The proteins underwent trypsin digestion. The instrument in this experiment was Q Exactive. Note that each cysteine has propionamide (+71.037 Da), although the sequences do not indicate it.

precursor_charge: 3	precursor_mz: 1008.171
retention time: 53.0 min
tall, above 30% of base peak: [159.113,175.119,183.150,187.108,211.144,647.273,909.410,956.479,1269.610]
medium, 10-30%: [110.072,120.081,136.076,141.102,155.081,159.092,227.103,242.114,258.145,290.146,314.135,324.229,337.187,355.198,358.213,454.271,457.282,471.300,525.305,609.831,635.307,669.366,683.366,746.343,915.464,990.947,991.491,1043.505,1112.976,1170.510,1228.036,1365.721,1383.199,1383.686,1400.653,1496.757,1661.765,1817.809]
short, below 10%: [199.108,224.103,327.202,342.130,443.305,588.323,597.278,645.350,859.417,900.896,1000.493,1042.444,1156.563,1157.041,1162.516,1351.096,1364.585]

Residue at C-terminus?
Arginine, i.e. R.

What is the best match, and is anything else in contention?
SVAPGSLVAITDHINFMPESPLVGANDDR
Match probability: 98%

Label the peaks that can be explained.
[(110.072, "imm. H"), (120.081, "imm. F"), (155.081, "internal-PG"), (159.113, "a2+"), (175.119, "y1+"), (183.150, "internal-PL-CO"), (187.108, "b2+"), (199.108, "internal-PE-CO"), (211.144, "internal-PL"), (224.103, "internal-PGS-H2O"), (227.103, "internal-PE"), (242.114, "internal-PGS"), (258.145, "b3+"), (290.146, "y2+"), (314.135, "internal-PES"), (327.202, "a4+"), (337.187, "b4-H2O+"), (355.198, "b4+"), (525.305, "internal-PGSLVA"), (635.307, "y12++"), (647.273, "y6+"), (746.343, "y7+"), (956.479, "y9+"), (1043.505, "y10+"), (1156.563, "y21++"), (1269.610, "y12+"), (1400.653, "y13+"), (1661.765, "y15+")]

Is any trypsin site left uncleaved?
None present.

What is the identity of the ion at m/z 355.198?
m/z 355.198 is assigned as b4+, that is, the first 4 residues (SVAP), charge 1+.